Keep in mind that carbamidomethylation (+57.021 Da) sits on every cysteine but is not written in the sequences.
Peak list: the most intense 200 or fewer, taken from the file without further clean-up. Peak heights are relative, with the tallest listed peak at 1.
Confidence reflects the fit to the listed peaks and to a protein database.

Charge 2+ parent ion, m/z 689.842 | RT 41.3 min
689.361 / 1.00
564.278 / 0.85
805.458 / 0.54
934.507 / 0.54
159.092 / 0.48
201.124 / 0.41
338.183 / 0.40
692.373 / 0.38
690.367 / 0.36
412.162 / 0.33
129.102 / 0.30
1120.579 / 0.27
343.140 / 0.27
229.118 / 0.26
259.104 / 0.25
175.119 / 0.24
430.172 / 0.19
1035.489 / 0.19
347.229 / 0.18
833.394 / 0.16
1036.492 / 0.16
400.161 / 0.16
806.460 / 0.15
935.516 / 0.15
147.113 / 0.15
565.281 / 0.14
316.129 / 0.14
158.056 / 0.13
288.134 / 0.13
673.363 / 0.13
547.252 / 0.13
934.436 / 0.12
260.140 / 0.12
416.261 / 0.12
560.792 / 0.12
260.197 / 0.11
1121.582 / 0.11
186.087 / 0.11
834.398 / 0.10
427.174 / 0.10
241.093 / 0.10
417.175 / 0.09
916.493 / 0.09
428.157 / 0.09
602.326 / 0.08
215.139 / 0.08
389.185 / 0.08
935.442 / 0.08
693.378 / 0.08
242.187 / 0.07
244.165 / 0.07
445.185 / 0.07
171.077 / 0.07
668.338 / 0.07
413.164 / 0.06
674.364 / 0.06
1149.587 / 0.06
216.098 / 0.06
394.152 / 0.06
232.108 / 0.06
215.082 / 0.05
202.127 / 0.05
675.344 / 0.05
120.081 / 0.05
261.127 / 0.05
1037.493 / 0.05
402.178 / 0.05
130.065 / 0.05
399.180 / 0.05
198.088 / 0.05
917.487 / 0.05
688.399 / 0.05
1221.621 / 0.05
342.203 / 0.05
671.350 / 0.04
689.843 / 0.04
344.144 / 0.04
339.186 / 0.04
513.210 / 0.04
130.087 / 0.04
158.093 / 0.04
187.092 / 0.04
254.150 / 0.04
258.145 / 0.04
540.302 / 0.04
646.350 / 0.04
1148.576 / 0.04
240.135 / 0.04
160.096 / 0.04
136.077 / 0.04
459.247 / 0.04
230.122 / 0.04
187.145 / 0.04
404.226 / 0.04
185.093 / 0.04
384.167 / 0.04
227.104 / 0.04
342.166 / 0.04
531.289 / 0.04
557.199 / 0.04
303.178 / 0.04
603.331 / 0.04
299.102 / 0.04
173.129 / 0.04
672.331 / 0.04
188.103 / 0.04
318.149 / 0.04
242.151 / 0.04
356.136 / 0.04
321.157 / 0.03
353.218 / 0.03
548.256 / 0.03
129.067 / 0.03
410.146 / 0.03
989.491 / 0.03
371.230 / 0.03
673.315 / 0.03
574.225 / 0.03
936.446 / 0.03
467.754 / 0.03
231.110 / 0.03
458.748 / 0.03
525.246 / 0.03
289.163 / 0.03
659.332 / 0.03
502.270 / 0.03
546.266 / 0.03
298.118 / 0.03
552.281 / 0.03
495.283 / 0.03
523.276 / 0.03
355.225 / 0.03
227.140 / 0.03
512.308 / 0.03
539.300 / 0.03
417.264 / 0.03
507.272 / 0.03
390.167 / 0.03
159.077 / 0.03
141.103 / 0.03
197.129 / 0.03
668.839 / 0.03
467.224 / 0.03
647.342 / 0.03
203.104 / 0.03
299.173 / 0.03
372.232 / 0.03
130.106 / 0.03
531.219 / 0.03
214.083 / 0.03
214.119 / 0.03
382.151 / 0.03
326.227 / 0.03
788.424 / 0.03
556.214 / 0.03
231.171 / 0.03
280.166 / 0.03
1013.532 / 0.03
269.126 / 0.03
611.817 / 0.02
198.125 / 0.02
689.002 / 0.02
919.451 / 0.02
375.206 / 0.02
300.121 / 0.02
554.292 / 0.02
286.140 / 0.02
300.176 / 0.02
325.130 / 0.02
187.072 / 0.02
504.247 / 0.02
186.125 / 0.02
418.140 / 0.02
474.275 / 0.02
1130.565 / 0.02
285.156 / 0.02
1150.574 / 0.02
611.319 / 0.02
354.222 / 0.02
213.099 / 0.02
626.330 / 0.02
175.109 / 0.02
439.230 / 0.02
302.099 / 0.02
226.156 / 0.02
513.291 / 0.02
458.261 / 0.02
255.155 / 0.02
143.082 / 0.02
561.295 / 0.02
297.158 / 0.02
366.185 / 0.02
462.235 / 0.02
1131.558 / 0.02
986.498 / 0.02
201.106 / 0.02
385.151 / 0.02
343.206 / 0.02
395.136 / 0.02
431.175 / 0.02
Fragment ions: 175.12 [y1], 338.18 [y2], 467.22 [y3], 564.28 [y4], 692.37 [y5], 805.46 [y6], 934.51 [y7], 467.75 [y7(2+)], 1120.58 [y8], 560.79 [y8(2+)], 1221.62 [y9], 611.32 [y9(2+)], 158.06 [b1], 259.10 [b2], 445.19 [b3], 574.23 [b4], 158.09 [y1-NH3], 321.16 [y2-NH3], 546.27 [y4-H2O], 547.25 [y4-NH3], 675.34 [y5-NH3], 788.42 [y6-NH3], 916.49 [y7-H2O], 458.75 [y7-H2O(2+)], 552.28 [y8-NH3(2+)], 241.09 [b2-H2O], 427.17 [b3-H2O], 428.16 [b3-NH3], 556.21 [b4-H2O], 557.20 [b4-NH3], 231.11 [a2], 689.84 [precursor(2+)], 226.16 [int KP], 227.10 [int PE], 242.19 [int LK], 260.14 [int TW-CO], 288.13 [int TW], 298.12 [int WE-H2O], 316.13 [int WE], 353.22 [int ELK-H2O], 371.23 [int ELK], 390.17 [int PEY], 417.18 [int TWE], 136.08 [imm. Y], 159.09 [imm. W], 160.10 [imm. W M+1], 339.19 [y2 M+1], 548.26 [y4-NH3 M+1], 561.30 [y8(2+) M+1], 565.28 [y4 M+1], 611.82 [y9(2+) M+1], 693.38 [y5 M+1], 806.46 [y6 M+1], 935.52 [y7 M+1], 1121.58 [y8 M+1]
Peptide matches: {"[Carbamyl]-NTWELKPEYR": "very high, 99%"}
Formula: C62H91N17O19; Calculated mass: 1377.6677 Da; Matched intensity: 43%; Cleavages seen: 9 of 9; Source protein: General transcription factor IIF subunit 2 (GTF2F2, P13984); Location: 231-240; Species: Homo sapiens; Order not fixed by the main ion series: none

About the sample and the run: Species: Homo sapiens. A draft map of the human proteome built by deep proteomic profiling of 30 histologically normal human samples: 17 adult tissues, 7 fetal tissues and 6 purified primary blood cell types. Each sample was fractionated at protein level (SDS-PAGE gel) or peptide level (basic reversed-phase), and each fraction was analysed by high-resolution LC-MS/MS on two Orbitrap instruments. Experimental condition: clinical group: histologically normal; time: adult; material: monocytes; extract: basic reversed-phase peptide fractionation; method: basic reversed-phase fractionation, LTQ Orbitrap Elite; fraction: 16. Enzymatic digestion was performed using trypsin. Fragmentation mode: HCD.